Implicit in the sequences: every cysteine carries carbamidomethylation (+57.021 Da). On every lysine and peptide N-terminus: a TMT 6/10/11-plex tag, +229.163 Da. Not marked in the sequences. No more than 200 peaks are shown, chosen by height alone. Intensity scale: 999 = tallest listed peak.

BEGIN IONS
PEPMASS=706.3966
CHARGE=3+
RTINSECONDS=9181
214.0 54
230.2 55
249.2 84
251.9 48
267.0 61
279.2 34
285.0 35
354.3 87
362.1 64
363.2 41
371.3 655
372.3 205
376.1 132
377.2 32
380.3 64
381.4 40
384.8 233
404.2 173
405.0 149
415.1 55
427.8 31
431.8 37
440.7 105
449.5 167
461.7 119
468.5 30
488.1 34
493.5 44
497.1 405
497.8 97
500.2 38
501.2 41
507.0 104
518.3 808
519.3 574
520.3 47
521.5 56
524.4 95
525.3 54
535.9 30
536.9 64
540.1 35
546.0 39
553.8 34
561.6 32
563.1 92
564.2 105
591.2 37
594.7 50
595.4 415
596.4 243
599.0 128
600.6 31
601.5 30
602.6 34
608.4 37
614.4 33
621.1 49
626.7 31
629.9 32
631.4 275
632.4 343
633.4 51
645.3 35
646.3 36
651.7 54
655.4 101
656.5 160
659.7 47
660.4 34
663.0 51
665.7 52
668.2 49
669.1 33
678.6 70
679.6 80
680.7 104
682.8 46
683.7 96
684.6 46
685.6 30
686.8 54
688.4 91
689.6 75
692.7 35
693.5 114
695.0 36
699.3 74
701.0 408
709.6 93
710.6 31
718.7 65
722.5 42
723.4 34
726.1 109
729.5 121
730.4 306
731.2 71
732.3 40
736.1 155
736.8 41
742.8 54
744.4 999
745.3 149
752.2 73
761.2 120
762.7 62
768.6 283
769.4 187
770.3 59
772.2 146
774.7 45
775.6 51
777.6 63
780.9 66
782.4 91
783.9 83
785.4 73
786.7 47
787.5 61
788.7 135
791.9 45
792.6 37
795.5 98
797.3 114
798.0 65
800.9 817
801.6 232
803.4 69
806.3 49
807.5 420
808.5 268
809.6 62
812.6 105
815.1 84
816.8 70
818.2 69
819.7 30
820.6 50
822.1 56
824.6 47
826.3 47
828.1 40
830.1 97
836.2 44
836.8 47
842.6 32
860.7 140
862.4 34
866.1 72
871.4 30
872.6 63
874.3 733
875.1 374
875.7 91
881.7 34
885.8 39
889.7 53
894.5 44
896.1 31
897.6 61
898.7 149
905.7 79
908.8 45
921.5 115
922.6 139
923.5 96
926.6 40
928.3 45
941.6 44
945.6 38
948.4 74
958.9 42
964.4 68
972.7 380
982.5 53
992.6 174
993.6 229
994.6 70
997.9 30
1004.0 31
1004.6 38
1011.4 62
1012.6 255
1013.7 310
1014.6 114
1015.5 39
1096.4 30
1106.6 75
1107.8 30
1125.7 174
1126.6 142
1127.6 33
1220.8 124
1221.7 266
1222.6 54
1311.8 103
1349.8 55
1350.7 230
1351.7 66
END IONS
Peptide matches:
#1 FFALVNALDEHLFPVR - 99%
Formula: C99[13C]4H154N23[15N]O24; Order not fixed by the main ion series: F1-F2, L4-V5, V15-R16
Peak identities:
y3	371.3
y3 iso1	372.3
y6²⁺	384.8
y7²⁺	449.5
y8²⁺	507.0
y4	518.3
b2	524.4
b3	595.4
y10²⁺	599.0
y5	631.4
b11²⁺	744.4
b12²⁺	800.9
b5	807.5
b5 iso1	808.5
b13²⁺	874.3
y7	897.6
b6	921.5
b14²⁺	922.6
b7	992.6
y8	1012.6
y9	1125.7
y9 iso1	1126.6
b9	1220.8
b10	1349.8

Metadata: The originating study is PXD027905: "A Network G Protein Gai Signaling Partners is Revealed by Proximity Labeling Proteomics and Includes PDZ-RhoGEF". The sample is from Homo sapiens. The peptides result from digestion with trypsin. Peptides were fragmented with CID and the spectra were recorded on Orbitrap Fusion. Low-resolution MS/MS; allow 0.5 m/z on fragment masses.